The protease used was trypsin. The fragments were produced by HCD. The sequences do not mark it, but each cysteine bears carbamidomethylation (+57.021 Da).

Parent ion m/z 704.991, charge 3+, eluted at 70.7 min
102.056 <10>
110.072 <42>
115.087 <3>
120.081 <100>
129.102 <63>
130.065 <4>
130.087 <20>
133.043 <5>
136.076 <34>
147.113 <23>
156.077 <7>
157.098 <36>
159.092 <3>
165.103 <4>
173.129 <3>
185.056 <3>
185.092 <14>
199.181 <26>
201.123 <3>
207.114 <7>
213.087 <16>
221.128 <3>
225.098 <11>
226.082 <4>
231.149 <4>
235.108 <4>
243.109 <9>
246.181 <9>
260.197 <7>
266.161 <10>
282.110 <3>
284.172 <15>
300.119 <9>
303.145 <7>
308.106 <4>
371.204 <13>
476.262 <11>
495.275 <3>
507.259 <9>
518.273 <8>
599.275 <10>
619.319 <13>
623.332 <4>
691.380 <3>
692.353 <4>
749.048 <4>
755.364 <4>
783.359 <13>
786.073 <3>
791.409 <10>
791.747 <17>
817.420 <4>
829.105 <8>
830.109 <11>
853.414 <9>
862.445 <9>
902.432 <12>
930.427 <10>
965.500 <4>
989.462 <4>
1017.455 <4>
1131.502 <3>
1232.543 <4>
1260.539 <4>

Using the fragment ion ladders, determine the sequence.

Precursor m/z 704.991, charge 3+, neutral mass 2111.951 Da.

The y-ion series, read from the C-terminus, with a start of 19.018 (water plus a proton):
y1 147.113: +128.095 = K
y2 284.172: +137.059 = H
y3 371.204: +87.032 = S
y4 518.273: +147.069 = F
y5 619.319: +101.046 = T
y7 853.414: +234.095 = maybe A + Y, or F + S, or H + P; order not shown
Last y ion to MH+: 1259.54 = unidentified residues

b series | from N-terminus | start H+ (1.007):
b 157.098: +156.091 = maybe R, or G + V; order not shown
b 476.262: +319.164 = maybe R + Y; order not shown
b 623.332: +147.070 = F
b 783.359: +160.027 = C(+57.02)
b 930.427: +147.068 = F
b 1017.455: +87.028 = S
b 1131.502: +114.047 = N
b 1260.539: +129.037 = E

So far the sequence reads <156.091><319.164>FCFSNE<234.095>TFSHK, with masses in place of the unread parts.

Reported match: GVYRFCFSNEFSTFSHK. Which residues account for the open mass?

GV accounts for the 156.091 gap (calc. 156.090).
YR accounts for the 319.164 gap (calc. 319.164).
FS accounts for the 234.095 gap (calc. 234.100).
Its calculated mass is 2111.952 Da, and the precursor gives 2111.951.

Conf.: 99%
Fragment ions:
- imm. E, 102.06
- imm. H, 110.07
- imm. F, 120.08
- a2+, 129.10
- y1-NH3+, 130.09
- imm. C(cam), 133.04
- imm. Y, 136.08
- y1+, 147.11
- b2+, 157.10
- internal FS-CO, 207.11
- internal SH, 225.10
- internal FS, 235.11
- y2-H2O+, 266.16
- y2+, 284.17
- internal FC, 308.11
- y3+, 371.20
- b4+, 476.26
- y4+, 518.27
- y5+, 619.32
- b5+, 623.33
- a6+, 755.36
- b6+, 783.36
- y7+, 853.41
- a7+, 902.43
- b7+, 930.43
- a8+, 989.46
- b8+, 1017.46
- b9+, 1131.50
- a10+, 1232.54
- b10+, 1260.54